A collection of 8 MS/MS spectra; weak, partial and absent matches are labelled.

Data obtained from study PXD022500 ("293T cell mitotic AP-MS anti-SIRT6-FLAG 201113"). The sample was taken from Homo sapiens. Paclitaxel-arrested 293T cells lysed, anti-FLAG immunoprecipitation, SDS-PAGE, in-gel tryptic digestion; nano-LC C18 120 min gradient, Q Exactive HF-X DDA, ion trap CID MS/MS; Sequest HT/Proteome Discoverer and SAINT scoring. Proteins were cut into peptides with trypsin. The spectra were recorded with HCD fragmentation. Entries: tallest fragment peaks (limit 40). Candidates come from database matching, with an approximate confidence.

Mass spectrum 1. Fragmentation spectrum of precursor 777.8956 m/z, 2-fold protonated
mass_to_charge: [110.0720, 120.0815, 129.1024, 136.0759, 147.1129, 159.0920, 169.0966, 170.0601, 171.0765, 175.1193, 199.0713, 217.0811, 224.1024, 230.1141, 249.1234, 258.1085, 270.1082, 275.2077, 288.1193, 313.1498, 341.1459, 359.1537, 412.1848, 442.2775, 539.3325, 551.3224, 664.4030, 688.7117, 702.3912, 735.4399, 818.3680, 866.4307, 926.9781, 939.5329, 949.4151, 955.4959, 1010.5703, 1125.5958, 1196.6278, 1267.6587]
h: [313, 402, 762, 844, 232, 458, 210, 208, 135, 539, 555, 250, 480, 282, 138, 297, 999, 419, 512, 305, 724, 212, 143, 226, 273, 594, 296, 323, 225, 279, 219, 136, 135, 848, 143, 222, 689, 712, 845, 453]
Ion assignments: y1 +K (147.11), y2 +K (275.21), y4 +FE (551.32), y5 +L (664.40), y6 +A (735.44), y8 +GF (939.53), y9 +A (1010.57), y10 +D (1125.60), y11 +A (1196.63), y12 +A (1267.66), b2 +ES (217.08), b3 +A (288.12), b4 +A (359.15), y1-H2O (129.10), b2-H2O (199.07), b3-H2O (270.11), b4-H2O (341.15), b5-H2O (412.18), int(SAA) (230.11), int(AAD) (258.11), imm F (120.08)
Best candidate: ESAAADAGFALFEKK
Chance of being right: 0.99
Error: +2.6 ppm
Share of listed intensity explained: 66%

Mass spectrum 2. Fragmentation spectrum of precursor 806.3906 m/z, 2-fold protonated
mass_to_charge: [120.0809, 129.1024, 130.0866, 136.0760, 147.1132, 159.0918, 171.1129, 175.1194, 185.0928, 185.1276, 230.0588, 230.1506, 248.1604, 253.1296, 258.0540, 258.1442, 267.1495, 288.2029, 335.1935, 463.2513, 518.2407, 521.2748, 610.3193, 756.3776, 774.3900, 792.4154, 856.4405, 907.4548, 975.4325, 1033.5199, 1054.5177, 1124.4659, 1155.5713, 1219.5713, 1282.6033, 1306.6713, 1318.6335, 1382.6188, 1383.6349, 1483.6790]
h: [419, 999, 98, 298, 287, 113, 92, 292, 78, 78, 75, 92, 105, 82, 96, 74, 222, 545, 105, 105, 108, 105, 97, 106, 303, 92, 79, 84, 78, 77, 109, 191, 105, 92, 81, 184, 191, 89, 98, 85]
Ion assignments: y1 +K (147.11), y2 +T (248.16), y3 +S (335.19), y5 +GA (463.25), y6 +F (610.32), y11 (1219.57), y12 +Y (1382.62), y13 +T (1483.68), b2 +KT (230.15), y1-H2O (129.10), y1-NH3 (130.09), y9-CH4SO (907.45), y10-CH4SO (1054.52), y11-CH4SO (1155.57), y12-CH4SO (1318.63), p-CH4SO^2 (774.39), imm F (120.08), imm Y (136.08)
Best candidate: KTYTFDM(ox)VFGASTK
Chance of being right: 0.99
Error: +1.0 ppm
Share of listed intensity explained: 55%

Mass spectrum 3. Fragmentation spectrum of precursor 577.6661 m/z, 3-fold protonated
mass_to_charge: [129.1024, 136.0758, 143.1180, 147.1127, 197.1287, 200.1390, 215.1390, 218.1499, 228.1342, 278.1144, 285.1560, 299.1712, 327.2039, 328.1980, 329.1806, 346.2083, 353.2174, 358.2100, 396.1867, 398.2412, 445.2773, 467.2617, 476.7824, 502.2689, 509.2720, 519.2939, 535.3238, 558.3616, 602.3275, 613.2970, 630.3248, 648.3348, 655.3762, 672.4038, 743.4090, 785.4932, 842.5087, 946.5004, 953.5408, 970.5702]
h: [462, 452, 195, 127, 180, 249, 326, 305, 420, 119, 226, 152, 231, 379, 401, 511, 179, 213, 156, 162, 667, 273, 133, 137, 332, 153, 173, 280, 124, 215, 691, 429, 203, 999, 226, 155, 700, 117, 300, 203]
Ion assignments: y1 +K (147.11), y2 +A (218.15), y3 +Q (346.21), y4 +V (445.28), y5 +L (558.36), y6 +N (672.40), y7 +I (785.49), y8 +G (842.51), y9 +Q (970.57), b5 (648.33), b8 +IQG (946.50), y1-H2O (129.10), y2-H2O (200.14), y3-H2O (328.20), y3-NH3 (329.18), y6-NH3 (655.38), y9-NH3 (953.54), b3-H2O (353.22), b4-H2O (467.26), b5-H2O (630.32), b6-H2O (743.41), a2 (215.14), int(IN) (228.13), int(NY) (278.11), int(GIN) (285.16), int(IQG) (299.17), int(NLV) (327.20), int(GINL) (398.24), int(IKNY) (519.29), imm Y (136.08)
Best candidate: EIKNYIQGINLVQAK
Chance of being right: 0.99
Error: +2.2 ppm
Share of listed intensity explained: 84%

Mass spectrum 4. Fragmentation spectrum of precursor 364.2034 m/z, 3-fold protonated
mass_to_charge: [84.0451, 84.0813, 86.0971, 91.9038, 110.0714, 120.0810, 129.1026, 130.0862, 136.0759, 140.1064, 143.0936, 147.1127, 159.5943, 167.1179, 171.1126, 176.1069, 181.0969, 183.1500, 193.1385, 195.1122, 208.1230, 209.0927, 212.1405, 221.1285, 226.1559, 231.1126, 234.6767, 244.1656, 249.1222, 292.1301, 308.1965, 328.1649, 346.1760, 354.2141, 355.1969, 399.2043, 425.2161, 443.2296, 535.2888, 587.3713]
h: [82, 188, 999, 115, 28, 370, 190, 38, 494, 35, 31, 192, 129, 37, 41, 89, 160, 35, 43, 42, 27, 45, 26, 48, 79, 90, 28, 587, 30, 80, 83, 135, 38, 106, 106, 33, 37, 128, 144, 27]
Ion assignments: y1 +K (147.11), y2 +P (244.17), y4 +YQ (535.29), b2 +FT (249.12), b3 +P (346.18), b4 +P (443.23), y1-H2O (129.10), y1-NH3 (130.09), y2-H2O (226.16), y3-H2O (354.21), y3-NH3 (355.20), b2-H2O (231.11), b3-H2O (328.16), b4-H2O (425.22), a2 (221.13), int(PP-CO) (167.12), int(PP) (195.11), int(YQ) (292.13), int(PPI) (308.20), imm Q-NH3 (84.05), imm K-NH3 (84.08), imm L/I (86.10), imm F (120.08), imm Y (136.08)
Best candidate: FTPPIYQPK
Chance of being right: 0.99
Error: +2.3 ppm
Share of listed intensity explained: 83%

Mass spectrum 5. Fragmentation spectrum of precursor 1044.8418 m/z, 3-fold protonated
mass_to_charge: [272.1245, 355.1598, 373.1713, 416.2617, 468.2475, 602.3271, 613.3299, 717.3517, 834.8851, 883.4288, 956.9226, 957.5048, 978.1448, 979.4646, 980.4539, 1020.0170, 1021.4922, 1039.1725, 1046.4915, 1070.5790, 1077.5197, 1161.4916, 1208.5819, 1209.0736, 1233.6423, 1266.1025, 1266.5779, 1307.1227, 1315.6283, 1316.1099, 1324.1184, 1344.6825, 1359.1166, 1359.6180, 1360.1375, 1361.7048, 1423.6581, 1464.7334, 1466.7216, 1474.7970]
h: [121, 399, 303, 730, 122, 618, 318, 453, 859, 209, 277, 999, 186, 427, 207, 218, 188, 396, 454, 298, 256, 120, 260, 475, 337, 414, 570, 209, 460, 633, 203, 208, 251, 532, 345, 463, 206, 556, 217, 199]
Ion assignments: y3 +QLR (416.26), y5 +AD (602.33), y6 +D (717.35), y8 +FD (979.46), y14^2 (834.89), y16^2 +ED (956.92), y23^2 (1324.12), y26^2 +ATI (1466.72), y26^3 (978.14), b3 +AEA (272.12), b4 +T (373.17), b14 (1464.73), b19^2 (1020.02), b20^2 +D (1077.52), b22^2 +FD (1208.58), b23^2 +D (1266.10), b25^2 +AD (1359.12), y22-H2O^2 (1266.58), y23-NH3^2 (1315.63), b4-H2O (355.16), b5-H2O (468.25), p-NH3^3 (1039.17), b22^2 iso1 (1209.07), b25^2 iso1 (1359.62)
Best candidate: AEATIPLVPGRDEDFVGRDDFDDADQLR
Chance of being right: 0.90
Error: +7.7 ppm
Share of listed intensity explained: 63%

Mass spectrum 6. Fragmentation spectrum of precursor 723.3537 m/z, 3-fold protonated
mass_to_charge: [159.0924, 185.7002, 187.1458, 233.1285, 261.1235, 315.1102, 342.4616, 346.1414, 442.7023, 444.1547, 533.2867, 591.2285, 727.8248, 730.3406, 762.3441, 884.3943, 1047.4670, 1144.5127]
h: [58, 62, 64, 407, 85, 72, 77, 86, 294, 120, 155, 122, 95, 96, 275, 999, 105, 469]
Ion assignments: y7 (884.39), y7^2 (442.70), y8 +Y (1047.47), y9 +P (1144.51), int(PY-CO) (233.13), int(PY) (261.12), int(PGC(cam)) (315.11), int(PGC(cam)E) (444.15)
Best candidate: YADFTLLSIPYPGC(cam)EFFK
Chance of being right: 0.60

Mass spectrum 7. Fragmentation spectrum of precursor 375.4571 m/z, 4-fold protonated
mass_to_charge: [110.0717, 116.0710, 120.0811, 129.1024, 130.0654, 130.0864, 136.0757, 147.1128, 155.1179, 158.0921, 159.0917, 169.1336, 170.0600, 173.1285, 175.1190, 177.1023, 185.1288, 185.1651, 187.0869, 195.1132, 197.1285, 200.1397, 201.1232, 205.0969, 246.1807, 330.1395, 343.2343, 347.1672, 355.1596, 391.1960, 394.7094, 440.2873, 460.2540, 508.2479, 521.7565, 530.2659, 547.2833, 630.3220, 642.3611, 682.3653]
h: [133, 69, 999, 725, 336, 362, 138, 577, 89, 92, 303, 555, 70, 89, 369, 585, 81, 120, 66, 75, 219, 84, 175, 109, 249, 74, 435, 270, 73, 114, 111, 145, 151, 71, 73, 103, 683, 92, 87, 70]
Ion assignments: y1 +K (147.11), y2 +V (246.18), y3 +P (343.23), y4 +P (440.29), b3 +KFD (391.20), b8^2 (530.27), y1-H2O (129.10), y1-NH3 (130.09), b8-NH3^2 (521.76), int(QEP) (355.16), imm F (120.08), imm W (159.09)
Best candidate: KFDKWQEPPPVK
Chance of being right: 0.90
Error: +0.9 ppm
Share of listed intensity explained: 45%

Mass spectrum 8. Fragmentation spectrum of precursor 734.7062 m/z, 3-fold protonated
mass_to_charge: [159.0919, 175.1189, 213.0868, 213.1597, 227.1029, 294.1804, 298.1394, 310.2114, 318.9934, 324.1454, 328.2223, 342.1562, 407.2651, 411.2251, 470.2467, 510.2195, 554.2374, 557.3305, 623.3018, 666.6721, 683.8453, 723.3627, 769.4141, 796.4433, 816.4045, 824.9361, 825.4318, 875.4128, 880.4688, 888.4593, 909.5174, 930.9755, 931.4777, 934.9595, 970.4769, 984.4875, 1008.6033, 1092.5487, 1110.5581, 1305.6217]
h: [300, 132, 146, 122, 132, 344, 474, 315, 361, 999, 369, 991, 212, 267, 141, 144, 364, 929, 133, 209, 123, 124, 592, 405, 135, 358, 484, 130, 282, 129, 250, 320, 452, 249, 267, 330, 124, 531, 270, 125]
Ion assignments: y5 (557.33), y7 +PD (769.41), y10 +GFH (1110.56), y15^2 (824.94), y17^2 +PD (930.98), y18^3 +H (666.67), b3 +GFH (342.16), b5 +PD (554.24), b10 (1092.55), y8-H2O (888.46), b3-H2O (324.15), int(PD) (213.09), int(PE) (227.10), int(PEA) (298.14), int(PEAL) (411.23), int(PDPEA) (510.22), int(PDPEAL) (623.30), y15^2 iso1 (825.43), y17^2 iso1 (931.48)
Best candidate: GFHPDPEALKGFHPDPEALK
Chance of being right: 0.90
Error: +2.8 ppm
Share of listed intensity explained: 62%